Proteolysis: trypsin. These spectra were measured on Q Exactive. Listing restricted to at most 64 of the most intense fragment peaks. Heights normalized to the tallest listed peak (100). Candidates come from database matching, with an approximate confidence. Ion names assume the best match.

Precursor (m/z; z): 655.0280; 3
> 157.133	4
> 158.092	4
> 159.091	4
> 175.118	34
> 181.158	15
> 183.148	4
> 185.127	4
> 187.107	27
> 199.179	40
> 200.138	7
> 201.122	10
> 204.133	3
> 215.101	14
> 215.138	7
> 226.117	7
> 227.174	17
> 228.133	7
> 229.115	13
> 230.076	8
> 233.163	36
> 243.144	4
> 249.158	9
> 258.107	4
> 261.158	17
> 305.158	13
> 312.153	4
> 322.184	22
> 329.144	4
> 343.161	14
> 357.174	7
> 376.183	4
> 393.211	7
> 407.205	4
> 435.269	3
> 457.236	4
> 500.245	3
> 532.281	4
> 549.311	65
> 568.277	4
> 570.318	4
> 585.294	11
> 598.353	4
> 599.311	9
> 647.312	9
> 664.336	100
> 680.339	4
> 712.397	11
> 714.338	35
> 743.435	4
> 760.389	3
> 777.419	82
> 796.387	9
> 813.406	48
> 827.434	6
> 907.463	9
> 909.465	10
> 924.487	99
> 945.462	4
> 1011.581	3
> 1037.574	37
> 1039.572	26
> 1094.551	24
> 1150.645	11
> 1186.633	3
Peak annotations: y1-NH3 = 158.092, y1 = 175.118, a2 = 187.107, LL-CO internal = 199.179, NI-CO internal = 200.138, EV-CO internal = 201.122, b2 = 215.101, LL internal = 227.174, NI internal = 228.133, EV internal = 229.115, DN internal = 230.076, LF-CO internal = 233.163, NK internal = 243.144, QE internal = 258.107, LF internal = 261.158, y2-NH3 = 305.158, y2 = 322.184, b3 = 329.144, IDN internal = 343.161, QEV internal = 357.174, FID internal = 376.183, b7++ = 407.205, y3 = 435.269, b4 = 457.236, NKQE internal = 500.245, y4-NH3 = 532.281, y4 = 549.311, b5 = 585.294, y5-NH3 = 647.312, y5 = 664.336, b6 = 714.338, y6-NH3 = 760.389, y6 = 777.419, b7-NH3 = 796.387, b7 = 813.406, y7-NH3 = 907.463, b8-NH3 = 909.465, y7 = 924.487, a9 = 1011.581, y8 = 1037.574, b9 = 1039.572, y9 = 1150.645, b10 = 1186.633
Proposed peptide: DVNKQEVLLFIDNIFR
Confidence: confident
Alternatives: -
Modifications: none
Monoisotopic mass: 1962.0575 Da
Mass error: +2.4 ppm
Bonds covered: 14 of 15
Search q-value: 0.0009